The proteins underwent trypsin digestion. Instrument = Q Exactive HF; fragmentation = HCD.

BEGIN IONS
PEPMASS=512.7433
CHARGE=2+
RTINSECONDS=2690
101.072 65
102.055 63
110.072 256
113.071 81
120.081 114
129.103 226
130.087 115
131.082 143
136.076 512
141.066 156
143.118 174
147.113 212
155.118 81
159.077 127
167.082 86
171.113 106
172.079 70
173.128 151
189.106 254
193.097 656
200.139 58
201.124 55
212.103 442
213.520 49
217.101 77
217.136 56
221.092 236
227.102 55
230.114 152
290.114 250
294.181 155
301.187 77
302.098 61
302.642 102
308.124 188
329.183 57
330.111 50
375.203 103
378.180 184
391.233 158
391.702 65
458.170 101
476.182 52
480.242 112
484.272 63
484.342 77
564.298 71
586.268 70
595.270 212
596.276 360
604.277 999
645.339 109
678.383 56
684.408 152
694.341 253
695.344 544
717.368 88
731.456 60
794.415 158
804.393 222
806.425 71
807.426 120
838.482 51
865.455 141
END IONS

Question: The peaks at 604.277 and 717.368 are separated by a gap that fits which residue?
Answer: A residue mass of 113.084, that of leucine or isoleucine (L/I), matches the observed gap of 113.091.

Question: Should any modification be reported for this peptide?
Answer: Modifications to report: none.

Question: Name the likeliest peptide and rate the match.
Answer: GYSIPECQK - 0.99

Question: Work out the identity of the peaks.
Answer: Imm-Q at 101.072; Imm-E at 102.055; y1-H2O at 129.103; y1-NH3 at 130.087; Imm-Y at 136.076; y1 at 147.113; a2 at 193.097; b2 at 221.092; b3-H2O at 290.114; y5^2 at 302.642; b3 at 308.124; internal-PEC at 330.111; y3 at 378.180; internal-PECQ at 458.170; y5-H2O at 586.268; y5 at 604.277; y6 at 717.368; y7 at 804.393

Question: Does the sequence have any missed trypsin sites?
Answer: None were missed.

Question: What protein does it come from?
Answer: Citrate synthase, mitochondrial (Cs, Q9CZU6), residues 95 to 103; it is shared, with other genes numbering 1.

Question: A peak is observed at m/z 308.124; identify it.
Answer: m/z 308.124 corresponds to b3, i.e. the first 3 residues (GYS), charge 1+.

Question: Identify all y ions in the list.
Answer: y1, y3, y5, y6 and y7.